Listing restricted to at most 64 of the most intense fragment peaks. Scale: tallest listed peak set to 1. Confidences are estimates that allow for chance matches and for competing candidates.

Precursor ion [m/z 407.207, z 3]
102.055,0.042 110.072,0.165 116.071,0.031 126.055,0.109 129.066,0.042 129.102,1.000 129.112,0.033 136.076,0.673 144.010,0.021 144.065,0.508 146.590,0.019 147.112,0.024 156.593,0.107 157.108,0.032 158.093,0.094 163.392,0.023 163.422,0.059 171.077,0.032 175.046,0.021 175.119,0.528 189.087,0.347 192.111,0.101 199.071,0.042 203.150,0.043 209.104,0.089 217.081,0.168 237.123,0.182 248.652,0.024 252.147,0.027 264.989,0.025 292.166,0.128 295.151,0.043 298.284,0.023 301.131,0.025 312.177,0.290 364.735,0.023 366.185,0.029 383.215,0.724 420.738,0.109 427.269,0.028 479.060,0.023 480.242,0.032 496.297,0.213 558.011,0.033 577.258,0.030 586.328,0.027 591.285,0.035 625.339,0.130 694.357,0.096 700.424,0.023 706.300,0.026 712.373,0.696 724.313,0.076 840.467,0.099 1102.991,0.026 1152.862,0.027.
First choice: DTYKSEIAHR
Confidence in the match: 0.99
Next best: none close
Mods: none | Theoretical neutral mass: 1218.5993 Da | Explained intensity: 68%
Peak annotations: 383.22 [y3] | 712.37 [y6] | 136.08 [immonium Y] | 175.12 [y1] | 189.09 [a2] | 312.18 [y2] | 496.30 [y4] | 217.08 [b2] | 110.07 [immonium H] | 625.34 [y5] | 292.17 [internal YK] | 420.74 [y7++] | 156.59 [y2++] | 192.11 [y3++] | 840.47 [y7] | 694.36 [y6-H2O] | 158.09 [y1-NH3] | 209.10 [internal AH] | 724.31 [b6] | 295.15 [y2-NH3] | 199.07 [b2-H2O] | 102.06 [immonium E] | 129.11 [immonium R] | 157.11 [y1-H2O] | 480.24 [internal TYKS] | 577.26 [b5-H2O] | 366.19 [y3-NH3] | 706.30 [b6-H2O] | 248.65 [y4++]

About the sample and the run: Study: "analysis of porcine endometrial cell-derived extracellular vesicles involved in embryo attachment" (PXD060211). Sample source (organism): Sus scrofa domesticus. The sample: strain: primary endometrial cells; material: extracellular vesicles from cell culture medium; medium: DMEM without fetal bovine serum. Protease: trypsin. Spectra from Q Exactive.